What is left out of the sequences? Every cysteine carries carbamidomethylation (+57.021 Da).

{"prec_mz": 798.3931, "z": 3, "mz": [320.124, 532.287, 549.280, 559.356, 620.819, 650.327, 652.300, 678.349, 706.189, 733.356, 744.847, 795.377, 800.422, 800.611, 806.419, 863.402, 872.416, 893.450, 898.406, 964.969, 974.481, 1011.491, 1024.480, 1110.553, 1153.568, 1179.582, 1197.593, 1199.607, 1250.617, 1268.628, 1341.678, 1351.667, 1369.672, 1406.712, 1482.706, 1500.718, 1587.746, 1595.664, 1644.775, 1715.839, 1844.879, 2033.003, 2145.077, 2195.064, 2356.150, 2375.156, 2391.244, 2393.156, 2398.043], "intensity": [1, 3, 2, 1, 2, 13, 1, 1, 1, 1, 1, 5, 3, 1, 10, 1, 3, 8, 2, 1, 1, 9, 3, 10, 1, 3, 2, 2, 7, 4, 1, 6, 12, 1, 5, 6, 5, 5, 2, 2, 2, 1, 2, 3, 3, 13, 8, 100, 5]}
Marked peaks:
549.280 → y4
650.327 → y5 +T
806.419 → y7 +GV
893.450 → y8 +S
1024.480 → y9 +M
2195.064 → y20
898.406 → b8
1011.491 → b9 +L
1110.553 → b10 +V
1197.593 → b11 +S
1268.628 → b12 +A
1369.672 → b13 +T
1500.718 → b14 +M
1587.746 → b15 +S
1644.775 → b16 +G
872.416 → b17++ +V
1844.879 → b18 +T
1179.582 → b11-H2O
1250.617 → b12-H2O
1351.667 → b13-H2O
1482.706 → b14-H2O
964.969 → b19-NH3++
1341.678 → a13
2393.156 → p
Proposed sequence: PTYGDLNHLVSATMSGVTTCLR
Reliability: 0.99
Calculated mass: 2392.1515 Da
Error: +2.5 ppm
Explained intensity: 76%
Neutral mass: 2392.157 Da
Peptide ends: one end was not made by the enzyme
Residues the ladder does not order: P1-T2, Y3-H8, T19-R22

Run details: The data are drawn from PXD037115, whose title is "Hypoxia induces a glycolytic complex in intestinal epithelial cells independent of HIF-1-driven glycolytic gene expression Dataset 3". The analysed material came from Homo sapiens. Sample conditions: strain: Caco-2; material: cells. Proteins were proteolysed with trypsin. Instrument | Q Exactive. Note that fragments of known charge are reported as if singly charged.